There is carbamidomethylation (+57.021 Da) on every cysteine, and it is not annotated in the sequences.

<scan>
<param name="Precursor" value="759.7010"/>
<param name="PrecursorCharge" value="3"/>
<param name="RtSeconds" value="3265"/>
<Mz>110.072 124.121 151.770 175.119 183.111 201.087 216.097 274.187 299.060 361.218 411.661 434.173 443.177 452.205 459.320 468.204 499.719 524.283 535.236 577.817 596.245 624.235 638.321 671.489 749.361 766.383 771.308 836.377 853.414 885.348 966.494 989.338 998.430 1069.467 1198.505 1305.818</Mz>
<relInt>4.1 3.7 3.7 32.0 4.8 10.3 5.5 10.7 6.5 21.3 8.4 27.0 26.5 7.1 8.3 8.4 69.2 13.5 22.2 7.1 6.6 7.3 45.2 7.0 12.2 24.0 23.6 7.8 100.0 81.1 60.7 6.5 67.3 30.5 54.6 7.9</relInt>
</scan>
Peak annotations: y1 = 175.119 | y2 = 274.187 | y3 = 361.218 | y4 = 524.283 | y5 = 638.321 | y6 = 766.383 | y7 = 853.414 | y8 = 966.494 | b6 = 624.235 | b7 = 771.308 | b8 = 885.348 | b8++ = 443.177 | b9 = 998.430 | b9++ = 499.719 | b10 = 1069.467 | b10++ = 535.236 | b11 = 1198.505 | y6-NH3 = 749.361 | b8-H2O++ = 434.173 | a3 = 216.097 | a6 = 596.245 | AE internal = 201.087 | imm. H = 110.072
Sequence: [Acetyl]-GSGDHQFNLAEILSQNYSVR (0.99)
PTMs: acetylation on the N-terminus
Formula: C98H149N29O34
Intensity explained: 90%
Backbone bonds with an ion: 14 of 19
Source protein: Mesoderm induction early response protein 2 (MIER2, Q8N344)
Location: 38-57
Species: Homo sapiens
Order taken from the database: G1-Q6

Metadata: Material from Homo sapiens was analysed. Fragmented by HCD.